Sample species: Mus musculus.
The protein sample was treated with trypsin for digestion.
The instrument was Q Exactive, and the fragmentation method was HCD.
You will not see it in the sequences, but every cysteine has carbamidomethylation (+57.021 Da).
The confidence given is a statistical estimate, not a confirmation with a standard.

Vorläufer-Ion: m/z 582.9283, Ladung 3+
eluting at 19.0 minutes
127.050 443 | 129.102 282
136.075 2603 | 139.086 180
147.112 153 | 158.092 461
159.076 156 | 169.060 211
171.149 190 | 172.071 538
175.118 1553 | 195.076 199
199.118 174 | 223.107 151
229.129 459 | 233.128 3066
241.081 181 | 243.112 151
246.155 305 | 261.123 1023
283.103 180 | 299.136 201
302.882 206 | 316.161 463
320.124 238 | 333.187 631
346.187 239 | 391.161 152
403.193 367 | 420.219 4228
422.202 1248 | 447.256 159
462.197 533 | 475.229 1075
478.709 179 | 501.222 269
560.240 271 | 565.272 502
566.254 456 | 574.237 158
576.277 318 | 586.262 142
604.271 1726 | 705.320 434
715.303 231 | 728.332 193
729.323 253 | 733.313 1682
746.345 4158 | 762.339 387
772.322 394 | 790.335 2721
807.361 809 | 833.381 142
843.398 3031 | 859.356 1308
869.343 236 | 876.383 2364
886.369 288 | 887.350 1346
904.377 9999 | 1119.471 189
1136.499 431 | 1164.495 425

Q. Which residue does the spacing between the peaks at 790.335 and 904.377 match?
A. Observed difference: 114.042. Matching residue: asparagine (N). Residue mass: 114.043.

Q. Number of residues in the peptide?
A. Peptide length = 14 residues.

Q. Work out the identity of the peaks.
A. 136.075 [imm Y] | 158.092 [y1-NH3] | 159.076 [internal-SA] | 172.071 [internal-GN] | 175.118 [y1] | 199.118 [b1] | 229.129 [y2-NH3] | 233.128 [internal-PY-CO] | 246.155 [y2] | 261.123 [internal-PY] | 316.161 [y3-NH3] | 333.187 [y3] | 346.187 [b2] | 403.193 [y4-NH3] | 420.219 [y4] | 422.202 [y7++] | 475.229 [b3] | 501.222 [b8++] | 565.272 [y5-H2O] | 566.254 [y5-NH3] | 574.237 [b9-NH3++] | 576.277 [a4] | 586.262 [b4-H2O] | 604.271 [b4] | 705.320 [a5] | 715.303 [b5-H2O] | 728.332 [y6-H2O] | 729.323 [y6-NH3] | 733.313 [b5] | 746.345 [y6] | 762.339 [a6] | 772.322 [b6-H2O] | 790.335 [b6] | 843.398 [y7] | 876.383 [a7] | 886.369 [b7-H2O] | 887.350 [b7-NH3] | 904.377 [b7] | 1136.499 [a9] | 1164.495 [b9]

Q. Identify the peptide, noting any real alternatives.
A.
1) [Acetyl]-RFEEEGNPYYSSAR 0.85